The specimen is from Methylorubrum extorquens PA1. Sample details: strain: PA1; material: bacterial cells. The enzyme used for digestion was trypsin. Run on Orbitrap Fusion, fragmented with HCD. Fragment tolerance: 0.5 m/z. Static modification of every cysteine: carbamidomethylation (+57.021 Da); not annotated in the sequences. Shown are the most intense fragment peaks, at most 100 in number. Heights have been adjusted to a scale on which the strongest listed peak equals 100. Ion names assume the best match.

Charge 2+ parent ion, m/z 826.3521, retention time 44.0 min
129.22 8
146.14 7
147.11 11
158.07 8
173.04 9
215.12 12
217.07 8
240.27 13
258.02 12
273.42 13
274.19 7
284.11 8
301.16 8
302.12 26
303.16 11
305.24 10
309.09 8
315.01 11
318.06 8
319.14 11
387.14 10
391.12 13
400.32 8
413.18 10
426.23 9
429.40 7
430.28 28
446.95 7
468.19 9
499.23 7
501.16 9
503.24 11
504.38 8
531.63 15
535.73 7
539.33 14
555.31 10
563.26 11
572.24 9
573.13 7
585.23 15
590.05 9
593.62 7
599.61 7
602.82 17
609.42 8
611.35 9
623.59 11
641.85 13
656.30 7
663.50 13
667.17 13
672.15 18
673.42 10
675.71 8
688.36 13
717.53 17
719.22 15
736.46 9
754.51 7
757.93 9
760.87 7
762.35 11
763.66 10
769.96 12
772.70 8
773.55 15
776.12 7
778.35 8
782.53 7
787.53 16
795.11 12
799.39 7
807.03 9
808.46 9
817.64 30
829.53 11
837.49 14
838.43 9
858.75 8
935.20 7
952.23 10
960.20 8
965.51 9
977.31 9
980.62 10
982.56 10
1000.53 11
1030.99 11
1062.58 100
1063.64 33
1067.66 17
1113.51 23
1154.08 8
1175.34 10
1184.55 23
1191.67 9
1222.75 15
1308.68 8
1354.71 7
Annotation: y1 +K (147.11) | y3 +DE (391.12) | y6 +MTL (736.46) | y7 +T (837.49) | y9 +GA (965.51) | y10 +P (1062.58) | y11 +C (1222.75) | b2 +DG (173.04) | b3 +E (302.12) | b4 +Q (430.28) | y1-H2O (129.22) | b3-H2O (284.11) | b4-NH3 (413.18) | b5-H2O (572.24) | parent-H2O 2+ (817.64) | y7 isotope (838.43) | y10 isotope (1063.64)
Putative IDs:
1) DGEQCPGATMTLDEK, probability 99%
Modified residues: only the fixed ones
Molecular formula: C65H106N18O28S2
Precursor error: +1.9 ppm
Intensity explained: 28%
Bond coverage: 9 of 14
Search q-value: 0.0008
Order not fixed by the main ion series: D1-G2, G7-A8, M10-L12, D13-E14